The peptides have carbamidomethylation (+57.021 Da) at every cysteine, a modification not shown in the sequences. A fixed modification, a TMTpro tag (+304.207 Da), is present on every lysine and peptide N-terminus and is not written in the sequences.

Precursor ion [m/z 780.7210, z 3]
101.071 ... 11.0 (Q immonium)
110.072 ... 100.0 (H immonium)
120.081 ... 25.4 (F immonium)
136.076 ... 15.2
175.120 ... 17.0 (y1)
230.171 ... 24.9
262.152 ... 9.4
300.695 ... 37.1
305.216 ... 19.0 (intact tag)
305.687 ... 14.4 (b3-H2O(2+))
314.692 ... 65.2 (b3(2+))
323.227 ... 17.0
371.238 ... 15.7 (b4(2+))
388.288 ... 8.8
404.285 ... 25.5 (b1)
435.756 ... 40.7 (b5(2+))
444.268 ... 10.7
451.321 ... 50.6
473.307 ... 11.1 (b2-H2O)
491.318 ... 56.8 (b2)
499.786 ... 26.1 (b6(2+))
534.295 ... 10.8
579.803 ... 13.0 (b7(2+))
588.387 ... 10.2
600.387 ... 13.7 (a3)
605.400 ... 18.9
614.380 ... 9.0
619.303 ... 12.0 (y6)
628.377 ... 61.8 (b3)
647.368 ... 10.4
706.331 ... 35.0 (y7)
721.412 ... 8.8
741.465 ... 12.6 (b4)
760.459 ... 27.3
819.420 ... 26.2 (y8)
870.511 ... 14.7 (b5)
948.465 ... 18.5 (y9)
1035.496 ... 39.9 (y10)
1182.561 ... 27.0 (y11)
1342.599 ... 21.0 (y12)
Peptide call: VSHLEQCFSELSNMAAGR
P(correct): 99%
Molecular formula: C92[13C]7H159N27[15N]2O32S2
Backbone bonds with an ion: 13 of 17
Order taken from the database: N13-G17

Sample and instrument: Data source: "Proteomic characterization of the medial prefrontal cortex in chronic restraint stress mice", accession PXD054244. The sample was taken from Mus musculus. Recorded for this sample: material: medial prefrontal cortex. Digestion enzyme: trypsin. Recorded on Orbitrap Fusion Lumos.